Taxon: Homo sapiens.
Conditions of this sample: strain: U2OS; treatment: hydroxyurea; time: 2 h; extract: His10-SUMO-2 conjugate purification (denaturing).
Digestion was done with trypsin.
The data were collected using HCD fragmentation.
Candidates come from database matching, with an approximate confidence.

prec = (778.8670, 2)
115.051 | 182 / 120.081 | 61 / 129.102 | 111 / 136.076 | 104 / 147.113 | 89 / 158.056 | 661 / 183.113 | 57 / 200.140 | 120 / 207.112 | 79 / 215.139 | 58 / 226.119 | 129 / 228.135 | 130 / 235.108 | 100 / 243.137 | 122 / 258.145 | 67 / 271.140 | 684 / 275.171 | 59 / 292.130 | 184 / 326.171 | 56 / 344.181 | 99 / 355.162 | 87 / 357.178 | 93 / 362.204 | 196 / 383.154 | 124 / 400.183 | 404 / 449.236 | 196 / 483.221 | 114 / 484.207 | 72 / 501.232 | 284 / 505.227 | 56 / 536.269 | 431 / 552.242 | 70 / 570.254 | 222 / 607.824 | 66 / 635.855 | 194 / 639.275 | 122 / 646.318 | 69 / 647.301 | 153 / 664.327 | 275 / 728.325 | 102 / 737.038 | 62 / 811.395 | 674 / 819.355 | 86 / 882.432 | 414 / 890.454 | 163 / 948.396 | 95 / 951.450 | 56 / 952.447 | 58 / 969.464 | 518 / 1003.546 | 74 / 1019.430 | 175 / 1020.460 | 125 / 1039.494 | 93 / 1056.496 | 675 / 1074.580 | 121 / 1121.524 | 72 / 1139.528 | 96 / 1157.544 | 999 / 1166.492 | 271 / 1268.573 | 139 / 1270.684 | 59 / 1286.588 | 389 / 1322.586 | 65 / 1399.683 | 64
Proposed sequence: [Carbamyl]-NLETSSAFQSSSQK
P(correct): 0.99
Lower-ranked matches: none close
Modified residues: carbamylation on the N-terminus | Calculated mass: 1555.7114 Da | Explained intensity: 73% | Bonds covered: 13 of 13 | From protein: Zinc finger protein 281 (ZNF281, Q9Y2X9) | Location: 774-787 | Taxon: Homo sapiens | Residues the ladder does not order: none
Ion assignments: [(147.113, "y(1)"), (275.171, "y(2)"), (362.204, "y(3)"), (449.236, "y(4)"), (536.269, "y(5)"), (664.327, "y(6)"), (811.395, "y(7)"), (882.432, "y(8)"), (969.464, "y(9)"), (1056.496, "y(10)"), (1157.544, "y(11)"), (1286.588, "y(12)"), (1399.683, "y(13)"), (158.056, "b(1)"), (271.140, "b(2)"), (400.183, "b(3)"), (501.232, "b(4)"), (129.102, "y(1)-H2O"), (258.145, "y(2)-NH3"), (646.318, "y(6)-H2O"), (647.301, "y(6)-NH3"), (951.450, "y(9)-H2O"), (1139.528, "y(11)-H2O"), (1268.573, "y(12)-H2O"), (383.154, "b(3)-NH3"), (483.221, "b(4)-H2O"), (484.207, "b(4)-NH3"), (570.254, "b(5)-H2O"), (728.325, "b(7)-H2O"), (215.139, "LE-CO internal"), (243.137, "LE internal"), (326.171, "LET-H2O internal"), (344.181, "LET internal"), (120.081, "immonium F"), (952.447, "y(9)-H2O isotope")]